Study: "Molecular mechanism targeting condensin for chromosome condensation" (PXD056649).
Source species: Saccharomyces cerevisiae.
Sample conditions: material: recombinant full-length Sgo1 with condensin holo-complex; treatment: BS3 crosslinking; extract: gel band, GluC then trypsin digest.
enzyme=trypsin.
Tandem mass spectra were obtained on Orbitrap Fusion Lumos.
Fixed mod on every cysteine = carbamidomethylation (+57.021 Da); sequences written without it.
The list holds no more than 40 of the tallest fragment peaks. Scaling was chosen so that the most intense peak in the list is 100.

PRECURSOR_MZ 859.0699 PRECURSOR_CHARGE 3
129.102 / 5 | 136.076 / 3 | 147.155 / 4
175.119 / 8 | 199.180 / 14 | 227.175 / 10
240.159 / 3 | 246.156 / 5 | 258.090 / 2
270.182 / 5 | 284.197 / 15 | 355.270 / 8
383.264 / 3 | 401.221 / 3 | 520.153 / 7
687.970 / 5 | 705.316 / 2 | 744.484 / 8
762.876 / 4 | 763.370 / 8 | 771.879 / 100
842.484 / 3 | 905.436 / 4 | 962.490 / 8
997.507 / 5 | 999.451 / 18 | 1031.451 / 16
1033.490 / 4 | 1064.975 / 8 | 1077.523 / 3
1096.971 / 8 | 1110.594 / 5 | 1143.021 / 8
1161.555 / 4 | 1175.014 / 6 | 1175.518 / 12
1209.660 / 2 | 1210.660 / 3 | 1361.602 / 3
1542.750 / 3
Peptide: ILGVMPCM(ox)DPPRDDTAQTVSEAR - 90%
Molecular formula: C105H175N31O38S3
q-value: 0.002
Source protein: Plasma membrane ATPase 1 (PMA1, P05030)
Location: 526-548
Termini: one end was not made by the enzyme
Order taken from the database: P6-D9, P10-D13, T15-E21
Peak assignments: 175.119: y1 | 199.180: a2 | 227.175: b2 | 246.156: y2 | 258.090: int. PC | 270.182: int. LGV | 284.197: b3 | 355.270: a4 | 383.264: b4 | 401.221: int. LGVM | 520.153: int. PCM(ox)D | 762.876: y14-18^2+ | 763.370: y14-17^2+ | 771.879: y14^2+ | 962.490: y9 | 999.451: y18-64^2+ | 1031.451: y18^2+ | 1064.975: y19-64^2+ | 1077.523: y10 | 1096.971: y19^2+ | 1143.021: y21-64^2+ | 1175.014: y21^2+ | 1175.518: y11-17 | 1542.750: y14